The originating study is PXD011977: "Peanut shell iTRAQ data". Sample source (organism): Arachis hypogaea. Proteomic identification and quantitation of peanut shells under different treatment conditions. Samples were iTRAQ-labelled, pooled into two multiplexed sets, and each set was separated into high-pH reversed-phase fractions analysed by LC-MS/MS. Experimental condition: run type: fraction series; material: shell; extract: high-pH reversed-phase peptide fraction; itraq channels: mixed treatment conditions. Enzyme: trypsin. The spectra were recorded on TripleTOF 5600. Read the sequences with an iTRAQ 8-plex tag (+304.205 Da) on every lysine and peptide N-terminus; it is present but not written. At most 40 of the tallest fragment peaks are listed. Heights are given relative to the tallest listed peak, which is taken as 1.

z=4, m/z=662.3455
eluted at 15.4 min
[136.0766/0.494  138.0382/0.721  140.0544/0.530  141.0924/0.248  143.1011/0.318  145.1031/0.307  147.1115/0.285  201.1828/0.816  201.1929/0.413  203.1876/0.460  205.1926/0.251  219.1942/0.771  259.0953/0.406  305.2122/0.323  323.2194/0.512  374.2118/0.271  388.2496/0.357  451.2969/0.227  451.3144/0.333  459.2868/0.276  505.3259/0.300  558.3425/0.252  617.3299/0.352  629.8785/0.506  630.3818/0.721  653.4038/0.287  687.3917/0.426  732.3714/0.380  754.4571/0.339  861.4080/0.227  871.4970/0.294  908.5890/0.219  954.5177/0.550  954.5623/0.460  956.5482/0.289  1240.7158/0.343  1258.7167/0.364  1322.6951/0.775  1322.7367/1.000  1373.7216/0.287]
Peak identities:
imm(Y)	136.0766
whole tag	305.2122
b4++	558.3425
y6+	617.3299
y7+	732.3714
y8+	861.4080
Proposed peptide: TYKNPPVYITEN[Deamidated]GVAQSR (confidence 60%)